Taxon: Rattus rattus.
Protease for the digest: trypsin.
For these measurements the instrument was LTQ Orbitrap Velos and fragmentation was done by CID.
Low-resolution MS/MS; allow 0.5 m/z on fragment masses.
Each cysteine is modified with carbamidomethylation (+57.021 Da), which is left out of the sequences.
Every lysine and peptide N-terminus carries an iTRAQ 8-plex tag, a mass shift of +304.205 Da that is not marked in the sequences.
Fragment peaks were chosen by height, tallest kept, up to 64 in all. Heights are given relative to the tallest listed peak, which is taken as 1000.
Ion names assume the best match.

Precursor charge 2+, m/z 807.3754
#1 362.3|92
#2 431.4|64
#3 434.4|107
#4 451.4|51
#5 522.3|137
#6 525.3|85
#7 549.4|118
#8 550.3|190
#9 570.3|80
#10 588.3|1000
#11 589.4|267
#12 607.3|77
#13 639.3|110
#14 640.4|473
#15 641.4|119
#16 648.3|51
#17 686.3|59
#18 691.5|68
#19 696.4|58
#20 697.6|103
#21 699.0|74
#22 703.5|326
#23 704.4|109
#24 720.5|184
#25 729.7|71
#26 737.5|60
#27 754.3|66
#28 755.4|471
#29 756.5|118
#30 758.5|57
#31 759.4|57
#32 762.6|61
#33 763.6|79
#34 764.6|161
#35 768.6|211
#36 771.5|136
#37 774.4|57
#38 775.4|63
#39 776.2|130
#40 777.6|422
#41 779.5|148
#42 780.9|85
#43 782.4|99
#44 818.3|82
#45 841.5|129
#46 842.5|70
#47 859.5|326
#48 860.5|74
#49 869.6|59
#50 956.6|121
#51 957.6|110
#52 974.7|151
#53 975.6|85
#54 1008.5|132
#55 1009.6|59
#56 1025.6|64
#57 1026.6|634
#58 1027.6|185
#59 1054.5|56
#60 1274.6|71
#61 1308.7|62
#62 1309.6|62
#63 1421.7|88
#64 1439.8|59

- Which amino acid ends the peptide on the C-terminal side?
  R (arginine).

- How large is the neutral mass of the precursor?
  Computed: 1612.736 Da. Method: (m/z − 1.00728) × 2.

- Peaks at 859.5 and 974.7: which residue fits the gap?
  A residue mass of 115.0, that of aspartate (D), matches the observed gap of 115.2.

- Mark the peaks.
  y4	588.3
y5 +D	703.5
y6 +R	859.5
y7 +D	974.7
b1 +G	362.3
b2 +Y	525.3
b3 +D	640.4
b4 +D	755.4
b6 +RD	1026.6
b9 +YYS	1439.8
b9(2+)	720.5
y4-18	570.3
y5-17	686.3
y6-18	841.5
y7-18	956.6
b4-18	737.5
b6-18	1008.5
b9-18	1421.7
y4 13C	589.4
b3 13C	641.4
y5 13C	704.4
b4 13C	756.5
y6 13C	860.5
y7 13C	975.6
b6 13C	1027.6

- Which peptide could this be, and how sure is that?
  {"GYDDRDYYSR": "very high, 99%"}

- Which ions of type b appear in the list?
  b1, b2, b3, b4, b6 and b9.